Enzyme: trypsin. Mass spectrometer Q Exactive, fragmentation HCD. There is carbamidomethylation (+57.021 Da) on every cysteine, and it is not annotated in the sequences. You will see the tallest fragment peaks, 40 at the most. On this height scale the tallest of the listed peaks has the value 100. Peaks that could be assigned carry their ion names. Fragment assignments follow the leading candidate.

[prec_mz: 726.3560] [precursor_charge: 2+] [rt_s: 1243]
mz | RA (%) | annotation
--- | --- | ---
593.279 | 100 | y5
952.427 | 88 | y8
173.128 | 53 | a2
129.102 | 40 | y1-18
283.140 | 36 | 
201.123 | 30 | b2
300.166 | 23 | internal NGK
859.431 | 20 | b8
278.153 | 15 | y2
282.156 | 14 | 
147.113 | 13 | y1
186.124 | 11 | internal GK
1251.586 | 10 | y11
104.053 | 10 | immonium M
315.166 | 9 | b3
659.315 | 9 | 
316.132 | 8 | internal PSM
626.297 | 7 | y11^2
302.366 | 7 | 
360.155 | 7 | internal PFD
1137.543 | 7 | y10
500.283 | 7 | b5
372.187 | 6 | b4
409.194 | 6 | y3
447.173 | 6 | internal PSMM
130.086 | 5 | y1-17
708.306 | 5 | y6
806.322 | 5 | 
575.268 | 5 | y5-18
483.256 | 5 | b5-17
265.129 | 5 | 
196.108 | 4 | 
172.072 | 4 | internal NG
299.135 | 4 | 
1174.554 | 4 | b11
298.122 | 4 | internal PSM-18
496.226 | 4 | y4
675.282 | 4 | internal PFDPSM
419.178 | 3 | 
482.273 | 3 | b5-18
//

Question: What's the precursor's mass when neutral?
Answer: Subtract 1.00728 from the m/z and multiply the result by 2: 1450.697 Da.

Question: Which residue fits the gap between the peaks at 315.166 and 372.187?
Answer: The peaks are 57.021 apart, matching glycine (G) with residue mass 57.021.

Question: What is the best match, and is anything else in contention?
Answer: TVNGKPFDPSMMK
Confidence: almost certain